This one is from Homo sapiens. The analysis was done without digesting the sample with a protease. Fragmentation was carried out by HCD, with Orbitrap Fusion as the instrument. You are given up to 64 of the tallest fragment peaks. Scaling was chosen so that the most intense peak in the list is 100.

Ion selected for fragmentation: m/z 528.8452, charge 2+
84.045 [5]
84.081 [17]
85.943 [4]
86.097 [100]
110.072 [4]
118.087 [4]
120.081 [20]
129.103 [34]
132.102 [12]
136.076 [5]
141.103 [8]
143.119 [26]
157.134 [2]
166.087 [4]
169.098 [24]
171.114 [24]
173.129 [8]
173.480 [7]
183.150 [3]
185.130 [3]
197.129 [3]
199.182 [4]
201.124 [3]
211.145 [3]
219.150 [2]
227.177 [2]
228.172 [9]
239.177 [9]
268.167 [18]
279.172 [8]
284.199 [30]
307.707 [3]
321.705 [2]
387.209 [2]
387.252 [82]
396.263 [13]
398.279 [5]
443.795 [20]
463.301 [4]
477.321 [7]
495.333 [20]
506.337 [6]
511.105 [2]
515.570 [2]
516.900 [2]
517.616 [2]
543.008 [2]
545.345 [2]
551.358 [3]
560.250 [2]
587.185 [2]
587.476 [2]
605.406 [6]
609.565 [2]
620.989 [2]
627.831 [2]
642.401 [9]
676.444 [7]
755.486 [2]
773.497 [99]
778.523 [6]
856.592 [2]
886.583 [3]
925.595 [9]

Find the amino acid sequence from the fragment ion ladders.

With a charge of 2+, the precursor at m/z 528.8452 amounts to 1055.676 Da as a neutral molecule.

For the y series, read from the C-terminus and start from water plus a proton (19.018):
y1 132.102: +113.084 = L/I
y2 279.172: +147.070 = F
y4 506.337: +227.165 = possibly K + V
y5 605.406: +99.069 = V
y6 676.444: +71.038 = A
y7 773.497: +97.053 = P
y8 886.583: +113.086 = L/I
Beyond the last y ion, up to the whole peptide (MH+): 170.10 = possibly A + V, or G + L/I

b series, read from the N-terminus, beginning at a proton (1.007):
b2 171.114: +170.107 = possibly A + V, or G + L/I
b3 284.199: +113.085 = L/I
b ion 551.358: +267.159 = a gap that this step does not resolve
b ion 778.523: +227.165 = possibly K + V
b ion 925.595: +147.072 = F
Subtract the last b ion from the whole peptide (MH+, less water): 113.08 = L/I

Putting the steps together: <gap 170.107>LPAV<gap 227.165>FL. This is not a full sequence. L stands for leucine or isoleucine, which have the same mass.

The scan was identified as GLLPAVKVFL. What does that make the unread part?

170.107 = GL (calculated 170.106)
227.165 = KV (calculated 227.163)
The whole peptide comes to 1055.674 Da, against 1055.676 measured.

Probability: 99%
Interpreted peaks:
84.081  K-NH3 immonium
86.097  L/I immonium
120.081  F immonium
132.102  y(1)
141.103  PA-CO internal
143.119  a(2)
169.098  PA internal
171.114  b(2)
183.150  LP-CO internal
199.182  LL-CO internal
211.145  LP internal
227.177  LL internal
228.172  VK internal
268.167  PAV internal
279.172  y(2)
284.199  b(3)
387.252  y(7)(2+)
396.263  PAVK internal
398.279  AVKV internal
443.795  y(8)(2+)
463.301  b(9)(2+)
495.333  PAVKV internal
506.337  y(4)
551.358  b(6)
605.406  y(5)
642.401  PAVKVF internal
676.444  y(6)
773.497  y(7)
778.523  b(8)
886.583  y(8)
925.595  b(9)